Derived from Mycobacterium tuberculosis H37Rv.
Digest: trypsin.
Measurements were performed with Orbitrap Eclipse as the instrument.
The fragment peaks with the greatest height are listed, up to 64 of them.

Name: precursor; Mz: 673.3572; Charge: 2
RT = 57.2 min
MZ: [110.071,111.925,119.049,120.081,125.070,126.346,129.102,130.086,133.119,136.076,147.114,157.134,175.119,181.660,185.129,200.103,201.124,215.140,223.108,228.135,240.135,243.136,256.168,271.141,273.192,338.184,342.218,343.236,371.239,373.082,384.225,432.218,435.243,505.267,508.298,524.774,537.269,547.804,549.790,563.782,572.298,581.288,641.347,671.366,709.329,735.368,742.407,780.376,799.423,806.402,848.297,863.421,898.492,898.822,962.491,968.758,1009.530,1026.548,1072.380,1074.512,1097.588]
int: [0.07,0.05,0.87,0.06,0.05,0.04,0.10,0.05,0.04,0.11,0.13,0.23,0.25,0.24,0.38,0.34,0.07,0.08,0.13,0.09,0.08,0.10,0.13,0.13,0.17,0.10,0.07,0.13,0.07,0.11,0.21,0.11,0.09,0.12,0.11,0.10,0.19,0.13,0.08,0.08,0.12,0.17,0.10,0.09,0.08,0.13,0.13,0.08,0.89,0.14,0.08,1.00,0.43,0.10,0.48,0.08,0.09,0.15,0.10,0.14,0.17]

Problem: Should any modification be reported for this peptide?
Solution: Yes - oxidation on M11.

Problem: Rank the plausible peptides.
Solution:
1. LAAQVGAYHLM(+15.99)R, almost certain

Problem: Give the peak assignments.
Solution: 175.119 y1, 435.243 y3, 572.298 y4, 735.368 y5, 806.402 y6, 863.421 y7, 432.218 y7 2+, 962.491 y8, 581.288 y10 2+, 185.129 b2, 256.168 b3, 384.225 b4, 371.239 y3-CH4SO, 508.298 y4-CH4SO, 671.366 y5-CH4SO, 742.407 y6-CH4SO, 799.423 y7-CH4SO, 898.492 y8-CH4SO, 1026.548 y9-CH4SO, 537.269 y9-NH3 2+, 1097.588 y10-CH4SO, 157.134 a2, 228.135 internal-VGA, 271.141 internal-AAQ, 110.071 immonium H, 136.076 immonium Y